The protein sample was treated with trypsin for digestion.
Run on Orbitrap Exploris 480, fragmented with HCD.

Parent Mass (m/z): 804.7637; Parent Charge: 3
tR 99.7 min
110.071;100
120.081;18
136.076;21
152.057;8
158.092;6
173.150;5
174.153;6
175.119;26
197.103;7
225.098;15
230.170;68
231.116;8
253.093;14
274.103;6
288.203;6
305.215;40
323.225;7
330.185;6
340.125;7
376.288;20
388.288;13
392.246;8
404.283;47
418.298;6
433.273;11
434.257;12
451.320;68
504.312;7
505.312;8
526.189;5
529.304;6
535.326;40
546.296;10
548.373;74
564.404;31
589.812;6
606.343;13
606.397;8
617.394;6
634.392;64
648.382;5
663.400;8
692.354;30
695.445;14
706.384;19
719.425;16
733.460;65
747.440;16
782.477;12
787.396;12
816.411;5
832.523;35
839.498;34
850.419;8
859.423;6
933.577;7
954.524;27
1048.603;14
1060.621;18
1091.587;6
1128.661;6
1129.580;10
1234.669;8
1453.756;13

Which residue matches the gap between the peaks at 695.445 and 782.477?
Subtraction gives 87.032, which matches the residue mass of serine (S) (87.032).

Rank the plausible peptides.
1. [TMTpro]-VMVVVTDGESHDGSMLK[TMTpro], 99%

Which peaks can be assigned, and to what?
  110.071 Imm-H
  451.320 y1
  733.460 b4
  634.392 b3
  404.283 b1
  535.326 b2
  305.215 intact tag
  832.523 b5
  839.498 y5
  564.404 y2
  954.524 y6
  376.288 a1
  225.098 int. SH
  1048.603 b7
  695.445 y3
  253.093 int. HD
  787.396 b12^2+
  782.477 y4
  546.296 y7^2+
  850.419 b14-H2O^2+
  606.397 a3
  231.116 int. MV
  1234.669 b9
  340.125 int. SHD
  197.103 int. SH-CO
  933.577 b6
  589.812 y8^2+
  274.103 int. TDG
  1091.587 y7
  859.423 b14^2+
  330.185 int. MVV

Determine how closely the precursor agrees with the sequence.
The error is +0.3 ppm, given a calculated m/z of 804.7635.

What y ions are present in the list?
y1, y2, y3, y4, y5, y6, y7 and y8.